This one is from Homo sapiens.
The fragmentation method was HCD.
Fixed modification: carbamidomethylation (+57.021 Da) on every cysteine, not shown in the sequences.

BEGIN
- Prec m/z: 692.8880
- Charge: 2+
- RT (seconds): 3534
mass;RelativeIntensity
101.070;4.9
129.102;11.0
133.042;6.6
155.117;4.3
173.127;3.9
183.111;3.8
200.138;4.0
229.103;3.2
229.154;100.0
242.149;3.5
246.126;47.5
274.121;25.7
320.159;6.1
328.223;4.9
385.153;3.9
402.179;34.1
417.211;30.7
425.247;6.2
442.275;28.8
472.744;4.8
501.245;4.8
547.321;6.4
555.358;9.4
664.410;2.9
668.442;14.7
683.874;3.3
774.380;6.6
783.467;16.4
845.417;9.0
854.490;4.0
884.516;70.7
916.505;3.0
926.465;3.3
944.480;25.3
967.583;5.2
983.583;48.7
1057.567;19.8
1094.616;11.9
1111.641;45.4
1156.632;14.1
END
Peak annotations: 442.275 -> y4, 555.358 -> y5, 668.442 -> y6, 783.467 -> y7, 884.516 -> y8, 983.583 -> y9, 1111.641 -> y10, 274.121 -> b2, 402.179 -> b3, 501.245 -> b4, 425.247 -> y4-NH3, 1094.616 -> y10-NH3, 547.321 -> y10-H2O++, 385.153 -> b3-NH3, 926.465 -> b8-NH3, 133.042 -> a1, 246.126 -> a2, 683.874 -> precursor-H2O++, 242.149 -> int(LQ), 101.070 -> Q immonium
First choice: CLQVTDLLPGLR
Posterior probability: 0.90
Calculated monoisotopic mass: 1383.7544 Da; Error: +5.1 ppm; Explained intensity: 60%; Protein: Sterol regulatory element-binding protein cleavage-activating protein (SCAP, Q12770); Position in protein: 147-158; Taxon: Homo sapiens